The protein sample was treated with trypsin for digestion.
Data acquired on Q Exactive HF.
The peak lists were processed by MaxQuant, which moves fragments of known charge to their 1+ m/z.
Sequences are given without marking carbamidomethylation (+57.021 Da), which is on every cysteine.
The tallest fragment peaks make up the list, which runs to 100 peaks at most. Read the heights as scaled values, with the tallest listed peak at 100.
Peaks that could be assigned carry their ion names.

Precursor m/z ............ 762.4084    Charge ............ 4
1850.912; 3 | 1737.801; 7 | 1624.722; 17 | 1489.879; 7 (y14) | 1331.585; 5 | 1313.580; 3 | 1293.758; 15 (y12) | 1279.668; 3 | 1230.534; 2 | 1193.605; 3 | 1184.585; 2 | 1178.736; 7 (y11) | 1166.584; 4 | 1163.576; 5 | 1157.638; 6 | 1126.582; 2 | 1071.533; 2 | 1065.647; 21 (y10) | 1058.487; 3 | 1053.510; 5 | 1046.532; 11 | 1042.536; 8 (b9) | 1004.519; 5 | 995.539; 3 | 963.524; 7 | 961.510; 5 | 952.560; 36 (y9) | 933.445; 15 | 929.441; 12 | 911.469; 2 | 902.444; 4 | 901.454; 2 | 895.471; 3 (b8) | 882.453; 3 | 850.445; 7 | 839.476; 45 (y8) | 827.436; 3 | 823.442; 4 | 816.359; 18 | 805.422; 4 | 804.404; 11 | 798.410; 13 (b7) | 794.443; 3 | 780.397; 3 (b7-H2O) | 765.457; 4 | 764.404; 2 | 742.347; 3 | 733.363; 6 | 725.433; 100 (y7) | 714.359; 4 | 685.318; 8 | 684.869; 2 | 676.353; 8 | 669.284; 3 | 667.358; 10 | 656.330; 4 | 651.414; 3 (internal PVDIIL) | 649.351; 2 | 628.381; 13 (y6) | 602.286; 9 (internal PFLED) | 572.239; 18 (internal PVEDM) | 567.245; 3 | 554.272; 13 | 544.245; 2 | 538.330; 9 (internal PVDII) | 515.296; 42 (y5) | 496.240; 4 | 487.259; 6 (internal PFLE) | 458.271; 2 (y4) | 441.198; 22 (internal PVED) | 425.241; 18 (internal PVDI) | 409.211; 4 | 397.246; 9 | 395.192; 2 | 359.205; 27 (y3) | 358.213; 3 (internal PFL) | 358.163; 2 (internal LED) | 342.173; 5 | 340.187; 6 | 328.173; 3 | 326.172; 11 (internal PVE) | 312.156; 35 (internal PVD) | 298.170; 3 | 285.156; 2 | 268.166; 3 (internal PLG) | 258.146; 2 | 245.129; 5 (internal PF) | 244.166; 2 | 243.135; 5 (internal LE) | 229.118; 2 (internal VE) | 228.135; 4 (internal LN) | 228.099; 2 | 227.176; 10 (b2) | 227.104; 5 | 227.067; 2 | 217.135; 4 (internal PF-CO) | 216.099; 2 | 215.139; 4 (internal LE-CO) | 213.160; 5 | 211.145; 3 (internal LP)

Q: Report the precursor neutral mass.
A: The m/z less the proton mass (1.00728), all multiplied by 4, is 3045.604 Da.

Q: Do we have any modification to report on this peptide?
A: No, none to report.

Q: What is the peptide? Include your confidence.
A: ILPVEDMPFLEDGTPVDIILNPLGVPSR 99%

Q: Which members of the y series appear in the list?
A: y3, y4, y5, y6, y7, y8, y9, y10, y11, y12 and y14.

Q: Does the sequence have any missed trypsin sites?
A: Missed sites: 0.

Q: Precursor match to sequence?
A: Computed m/z 762.4097, giving -1.7 ppm error.